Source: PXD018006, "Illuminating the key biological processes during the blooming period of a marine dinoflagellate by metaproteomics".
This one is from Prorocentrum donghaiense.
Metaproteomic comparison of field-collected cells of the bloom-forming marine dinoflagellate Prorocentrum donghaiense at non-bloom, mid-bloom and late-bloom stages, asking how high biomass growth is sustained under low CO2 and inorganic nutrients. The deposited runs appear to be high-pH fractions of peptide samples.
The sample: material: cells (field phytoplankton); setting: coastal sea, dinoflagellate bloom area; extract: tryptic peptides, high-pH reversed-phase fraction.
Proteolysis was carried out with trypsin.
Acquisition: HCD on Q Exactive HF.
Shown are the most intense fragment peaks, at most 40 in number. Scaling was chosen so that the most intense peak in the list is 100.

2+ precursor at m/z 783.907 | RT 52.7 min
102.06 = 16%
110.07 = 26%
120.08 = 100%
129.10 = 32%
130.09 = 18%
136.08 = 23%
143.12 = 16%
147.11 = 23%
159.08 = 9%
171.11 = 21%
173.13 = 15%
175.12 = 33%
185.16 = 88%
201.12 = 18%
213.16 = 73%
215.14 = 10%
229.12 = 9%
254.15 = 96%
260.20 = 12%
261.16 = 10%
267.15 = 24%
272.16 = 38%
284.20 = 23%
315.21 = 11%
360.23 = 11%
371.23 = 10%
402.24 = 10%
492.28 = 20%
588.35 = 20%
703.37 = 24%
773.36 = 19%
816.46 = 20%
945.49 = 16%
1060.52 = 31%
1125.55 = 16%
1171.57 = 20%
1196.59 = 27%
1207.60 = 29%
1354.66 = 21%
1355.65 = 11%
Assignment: VLFFDELDSVGVAR 99%
Precursor neutral mass: 1565.799 Da; Stretches of unproven order: V1-L2, S9-V10, G11-A13
Matched peaks: 120.08 = F immonium, 185.16 = a2, 213.16 = b2, 175.12 = y1, 1060.52 = y10, 1207.60 = y11, 703.37 = y7, 171.11 = internal VA, 1354.66 = y12, 816.46 = y8, 588.35 = y6, 201.12 = internal LD-CO, 143.12 = internal VA-CO, 102.06 = E immonium, 945.49 = y9, 360.23 = b3, 402.24 = y4, 261.16 = internal LF, 229.12 = internal LD